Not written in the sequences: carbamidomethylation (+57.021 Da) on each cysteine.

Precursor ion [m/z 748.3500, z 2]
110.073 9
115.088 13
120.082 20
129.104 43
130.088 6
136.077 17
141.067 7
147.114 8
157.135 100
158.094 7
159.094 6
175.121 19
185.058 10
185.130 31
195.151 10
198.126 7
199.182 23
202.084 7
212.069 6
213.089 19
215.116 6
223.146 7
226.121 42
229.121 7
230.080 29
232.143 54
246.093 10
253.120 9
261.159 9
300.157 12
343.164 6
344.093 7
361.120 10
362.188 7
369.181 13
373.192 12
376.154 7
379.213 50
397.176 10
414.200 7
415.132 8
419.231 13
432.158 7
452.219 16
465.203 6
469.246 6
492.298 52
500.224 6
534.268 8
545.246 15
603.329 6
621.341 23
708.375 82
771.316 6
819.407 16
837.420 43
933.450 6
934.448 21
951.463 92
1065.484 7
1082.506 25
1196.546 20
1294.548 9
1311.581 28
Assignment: AIDNMNESELFGR (prob. 99%)
Modified residues: none
Calculated mass: 1494.6773 Da
Precursor mass error: +5.4 ppm
Backbone bonds with an ion: 11 of 12
Source protein: Peptidyl-prolyl cis-trans isomerase E (PPIE, Q9UNP9)
Taxon: Homo sapiens
Neutral mass: 1494.685 Da
Order not fixed by the main ion series: A1-I2
Ion assignments: [(175.121, "y1+"), (232.143, "y2+"), (379.213, "y3+"), (492.298, "y4+"), (621.341, "y5+"), (708.375, "y6+"), (837.420, "y7+"), (951.463, "y8+"), (1082.506, "y9+"), (1196.546, "y10+"), (1311.581, "y11+"), (185.130, "b2+"), (300.157, "b3+"), (414.200, "b4+"), (545.246, "b5+"), (158.094, "y1-NH3+"), (215.116, "y2-NH3+"), (362.188, "y3-NH3+"), (603.329, "y5-H2O+"), (819.407, "y7-H2O+"), (933.450, "y8-H2O+"), (1065.484, "y9-NH3+"), (1294.548, "y11-NH3+"), (397.176, "b4-NH3+"), (157.135, "a2+"), (202.084, "internal DN-CO"), (229.121, "internal ID"), (230.080, "internal DN"), (246.093, "internal NM"), (343.164, "internal IDN"), (361.120, "internal DNM"), (120.082, "imm. F")]

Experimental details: The sample derives from Homo sapiens. The method of fragmentation was HCD.